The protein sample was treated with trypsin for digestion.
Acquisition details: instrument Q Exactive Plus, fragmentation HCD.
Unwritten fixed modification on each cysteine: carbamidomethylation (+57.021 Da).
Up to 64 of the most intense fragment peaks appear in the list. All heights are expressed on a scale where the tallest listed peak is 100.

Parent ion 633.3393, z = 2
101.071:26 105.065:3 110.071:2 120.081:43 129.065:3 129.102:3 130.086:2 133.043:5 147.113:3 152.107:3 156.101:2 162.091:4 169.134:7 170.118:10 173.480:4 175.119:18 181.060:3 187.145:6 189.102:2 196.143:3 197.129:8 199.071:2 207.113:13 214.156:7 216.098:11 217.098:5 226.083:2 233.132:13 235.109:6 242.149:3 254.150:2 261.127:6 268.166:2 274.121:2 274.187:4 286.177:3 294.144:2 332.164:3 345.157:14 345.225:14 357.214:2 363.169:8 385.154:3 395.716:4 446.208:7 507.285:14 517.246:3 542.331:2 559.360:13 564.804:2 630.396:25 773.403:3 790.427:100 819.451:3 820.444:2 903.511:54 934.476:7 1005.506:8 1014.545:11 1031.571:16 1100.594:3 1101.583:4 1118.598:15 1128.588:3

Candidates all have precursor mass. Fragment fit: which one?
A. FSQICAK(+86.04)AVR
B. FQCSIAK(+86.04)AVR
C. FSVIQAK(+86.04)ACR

Answer A: FSQICAK(+86.04)AVR.

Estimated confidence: very likely, 90%
Peak labels:
* 101.071 = Q immonium
* 120.081 = F immonium
* 133.043 = C(cam) immonium
* 175.119 = y1
* 207.113 = a2
* 214.156 = internal QI-CO
* 216.098 = internal SQ
* 217.098 = b2-H2O
* 235.109 = b2
* 242.149 = internal QI
* 274.121 = internal IC
* 274.187 = y2
* 286.177 = internal AK(+86.04)
* 345.157 = b3-H2O
* 345.225 = y3
* 357.214 = internal AK(+86.04)A
* 363.169 = b3
* 395.716 = y6 2+
* 446.208 = internal CAK(+86.04)
* 517.246 = internal CAK(+86.04)A
* 542.331 = y4-NH3
* 559.360 = y4
* 630.396 = y5
* 773.403 = y6-NH3
* 790.427 = y6
* 903.511 = y7
* 1014.545 = y8-NH3
* 1031.571 = y8
* 1100.594 = y9-H2O
* 1101.583 = y9-NH3
* 1118.598 = y9